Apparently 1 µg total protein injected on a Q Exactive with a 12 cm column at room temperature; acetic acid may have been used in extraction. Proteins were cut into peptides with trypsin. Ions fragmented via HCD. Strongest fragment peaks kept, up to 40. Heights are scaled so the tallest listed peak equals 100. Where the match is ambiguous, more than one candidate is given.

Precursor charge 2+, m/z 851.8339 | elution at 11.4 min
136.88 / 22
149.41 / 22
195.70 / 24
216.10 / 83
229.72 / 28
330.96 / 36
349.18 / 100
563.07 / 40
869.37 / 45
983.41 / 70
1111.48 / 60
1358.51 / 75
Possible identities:
1. SQESC(cam)QNC(cam)C(cam)SISSR, probability 90%
Modified residues: carbamidomethylation on C5, carbamidomethylation on C8 and carbamidomethylation on C9
Chemical formula: C61H103N23O28S3
Matched peaks: 216.10 -> b2, 349.18 -> y3, 869.37 -> y7, 983.41 -> y8, 1111.48 -> y9, 1358.51 -> y11